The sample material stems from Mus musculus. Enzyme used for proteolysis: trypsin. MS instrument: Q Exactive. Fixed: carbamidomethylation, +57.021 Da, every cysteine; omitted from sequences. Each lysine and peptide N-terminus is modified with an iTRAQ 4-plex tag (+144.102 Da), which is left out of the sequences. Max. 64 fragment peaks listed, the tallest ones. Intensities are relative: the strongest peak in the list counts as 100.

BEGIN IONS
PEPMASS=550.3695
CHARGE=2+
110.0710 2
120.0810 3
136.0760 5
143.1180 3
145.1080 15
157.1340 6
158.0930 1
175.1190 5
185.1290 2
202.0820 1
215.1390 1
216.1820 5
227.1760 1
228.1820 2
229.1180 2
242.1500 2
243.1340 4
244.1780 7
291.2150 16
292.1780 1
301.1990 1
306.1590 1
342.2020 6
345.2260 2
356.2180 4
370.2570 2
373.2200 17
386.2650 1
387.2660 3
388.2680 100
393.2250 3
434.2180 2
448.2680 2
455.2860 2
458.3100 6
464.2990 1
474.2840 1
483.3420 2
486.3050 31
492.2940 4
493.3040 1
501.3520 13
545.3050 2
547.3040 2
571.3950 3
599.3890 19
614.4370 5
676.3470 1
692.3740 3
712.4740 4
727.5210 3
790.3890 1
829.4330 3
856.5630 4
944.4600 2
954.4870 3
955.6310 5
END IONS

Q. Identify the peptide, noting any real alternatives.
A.
1. VELLLPK, highly likely

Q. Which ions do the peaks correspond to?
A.
291.2150: y1+
388.2680: y2+
501.3520: y3+
614.4370: y4+
727.5210: y5+
856.5630: y6+
244.1780: b1+
373.2200: b2+
486.3050: b3+
599.3890: b4+
712.4740: b5+
370.2570: y2-H2O+
483.3420: y3-H2O+
216.1820: a1+
345.2260: a2+
458.3100: a3+
571.3950: a4+
215.1390: internal-EL-CO
227.1760: internal-LL
243.1340: internal-EL
356.2180: internal-ELL
145.1080: tag ion